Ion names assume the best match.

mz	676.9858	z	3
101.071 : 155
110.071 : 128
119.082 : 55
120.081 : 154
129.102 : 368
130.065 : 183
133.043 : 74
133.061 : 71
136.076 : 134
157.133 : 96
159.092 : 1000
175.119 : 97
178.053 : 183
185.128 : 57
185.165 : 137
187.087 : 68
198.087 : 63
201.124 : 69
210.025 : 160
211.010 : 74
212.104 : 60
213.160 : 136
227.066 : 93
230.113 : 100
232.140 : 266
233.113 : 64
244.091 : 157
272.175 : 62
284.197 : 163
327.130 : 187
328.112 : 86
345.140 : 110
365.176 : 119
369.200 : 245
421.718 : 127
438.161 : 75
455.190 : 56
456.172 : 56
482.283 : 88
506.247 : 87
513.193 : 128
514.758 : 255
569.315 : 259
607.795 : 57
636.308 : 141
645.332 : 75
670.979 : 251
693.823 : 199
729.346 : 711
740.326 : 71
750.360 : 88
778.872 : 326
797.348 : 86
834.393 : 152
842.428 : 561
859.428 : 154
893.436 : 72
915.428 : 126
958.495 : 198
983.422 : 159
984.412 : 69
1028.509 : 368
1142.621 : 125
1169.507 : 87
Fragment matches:
a1 101.071
Imm-H 110.071
Imm-C(cam) 133.043
Imm-W 159.092
y1 175.119
internal-SL 201.124
internal-TQ-H2O 212.104
b2-NH3 227.066
internal-TQ 230.113
y2 232.140
b2 244.091
b3-H2O 327.130
b3-NH3 328.112
b3 345.140
y6²⁺ 365.176
y3 369.200
y7²⁺ 421.718
b4-H2O 455.190
b4-NH3 456.172
y4 482.283
y8-NH3²⁺ 506.247
b5-NH3 513.193
y8²⁺ 514.758
y5 569.315
y9²⁺ 607.795
y10²⁺ 636.308
precursor-H2O³⁺ 670.979
y11²⁺ 693.823
y6 729.346
b7-H2O 740.326
y12²⁺ 750.360
y13²⁺ 778.872
b8-H2O 797.348
y14-NH3²⁺ 834.393
y7 842.428
y15²⁺ 893.436
b9-H2O 983.422
b9-NH3 984.412
y8 1028.509
b10-H2O 1169.507
Interpretation: QDTQGLDGWWLC[Carbamidomethyl]SLHGR
Chance of being right: 99%
Mods: carbamidomethylation on C12; Mass error: +4.1 ppm; Source protein: Breast cancer anti-estrogen resistance protein 1 (BCAR1, P56945); Position in protein: 35-51; Species: Homo sapiens; Residues whose order the peaks leave open: Q1-D2

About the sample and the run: In terms of species, the sample is from Homo sapiens. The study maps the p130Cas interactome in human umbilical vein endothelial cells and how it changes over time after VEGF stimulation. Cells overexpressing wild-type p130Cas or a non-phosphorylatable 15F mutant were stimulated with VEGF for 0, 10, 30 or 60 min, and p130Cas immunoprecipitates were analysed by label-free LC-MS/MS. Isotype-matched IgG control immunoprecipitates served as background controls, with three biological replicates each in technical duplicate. Conditions of this sample: strain: HUVEC; material: endothelial cell lysate immunoprecipitate; treatment: untreated; time: 0 min; method: nanoLC-MS/MS Q Exactive, label-free DDA. Precursors were fragmented using HCD.